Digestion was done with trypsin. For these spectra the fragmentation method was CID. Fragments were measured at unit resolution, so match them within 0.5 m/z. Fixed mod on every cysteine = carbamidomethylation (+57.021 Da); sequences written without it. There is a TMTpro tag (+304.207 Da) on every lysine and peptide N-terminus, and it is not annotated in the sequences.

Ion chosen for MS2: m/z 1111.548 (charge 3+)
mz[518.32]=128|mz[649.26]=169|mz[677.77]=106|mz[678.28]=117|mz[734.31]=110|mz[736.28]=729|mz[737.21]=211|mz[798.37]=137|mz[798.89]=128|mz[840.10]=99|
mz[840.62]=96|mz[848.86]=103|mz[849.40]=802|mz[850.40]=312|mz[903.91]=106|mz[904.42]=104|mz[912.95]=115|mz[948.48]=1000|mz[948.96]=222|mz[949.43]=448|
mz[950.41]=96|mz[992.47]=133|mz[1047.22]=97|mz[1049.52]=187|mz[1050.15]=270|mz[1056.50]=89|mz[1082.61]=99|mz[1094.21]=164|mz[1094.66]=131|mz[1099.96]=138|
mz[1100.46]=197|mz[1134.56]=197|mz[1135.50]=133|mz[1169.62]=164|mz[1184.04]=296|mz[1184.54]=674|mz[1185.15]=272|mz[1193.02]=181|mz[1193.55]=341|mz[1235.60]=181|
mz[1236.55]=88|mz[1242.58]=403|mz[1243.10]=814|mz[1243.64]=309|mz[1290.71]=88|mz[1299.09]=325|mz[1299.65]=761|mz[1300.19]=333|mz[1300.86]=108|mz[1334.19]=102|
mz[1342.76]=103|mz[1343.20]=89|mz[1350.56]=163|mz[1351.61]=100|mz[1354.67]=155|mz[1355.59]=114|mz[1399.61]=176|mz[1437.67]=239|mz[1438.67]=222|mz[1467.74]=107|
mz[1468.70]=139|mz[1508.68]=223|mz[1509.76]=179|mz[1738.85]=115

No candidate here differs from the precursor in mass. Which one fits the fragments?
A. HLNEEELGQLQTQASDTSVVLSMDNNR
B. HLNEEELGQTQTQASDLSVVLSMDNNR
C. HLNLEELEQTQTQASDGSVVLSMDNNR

Answer: A

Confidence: firm
Assigned peaks: y4 518.32; y5 649.26; b9++ 677.77; b10++ 734.31; y6 736.28; y6 M+1 737.21; b11++ 798.89; b12++ 848.86; y7 849.40; y7 M+1 850.40; b13++ 912.95; y8 948.48; b14++ 948.96; b15++ 992.47; b16++ 1049.52; b6 1056.50; y20++ 1082.61; b17++ 1100.46; y10 1134.56; y10 M+1 1135.50; b7 1169.62; b19-H2O++ 1184.04; b19++ 1193.55; y11 1235.60; y11 M+1 1236.55; b20++ 1243.10; b21++ 1299.65; b22++ 1342.76; y12 1350.56; y12 M+1 1351.61; b9 1354.67; b9 M+1 1355.59; y13 1437.67; y13 M+1 1438.67; b10 1467.74; y14 1508.68; y14 M+1 1509.76